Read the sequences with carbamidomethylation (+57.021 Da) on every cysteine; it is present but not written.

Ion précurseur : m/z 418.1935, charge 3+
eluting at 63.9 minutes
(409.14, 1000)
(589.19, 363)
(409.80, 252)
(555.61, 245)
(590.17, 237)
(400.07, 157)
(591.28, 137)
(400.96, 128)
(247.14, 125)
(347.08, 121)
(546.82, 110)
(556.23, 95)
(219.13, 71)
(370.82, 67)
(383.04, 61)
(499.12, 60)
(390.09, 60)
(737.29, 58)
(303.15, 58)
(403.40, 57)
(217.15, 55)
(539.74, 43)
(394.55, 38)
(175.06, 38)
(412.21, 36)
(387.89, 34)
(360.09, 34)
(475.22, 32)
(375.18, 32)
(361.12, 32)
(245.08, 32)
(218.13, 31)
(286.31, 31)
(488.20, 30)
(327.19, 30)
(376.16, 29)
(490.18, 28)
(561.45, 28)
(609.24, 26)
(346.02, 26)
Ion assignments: b6+ at 589.19, y1+ at 175.06, b5+ at 475.22
Interpretation: ASSDNNDFRAR (prob. 90%)
Molecular formula: C49H77N19O20; Calculated mass: 1251.5592 Da; Taxon: Escherichia coli; Order not shown by the fragments: A1-N5, D7-A10

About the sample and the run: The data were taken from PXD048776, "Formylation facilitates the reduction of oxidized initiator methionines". Material from Escherichia coli was analysed. Sample conditions: method: C18 nanoLC, Orbitrap Fusion Lumos, positive mode, DDA CID. Proteins were digested with trypsin. Fragmentation by CID. The fragment scans are low resolution (about ±0.5 m/z).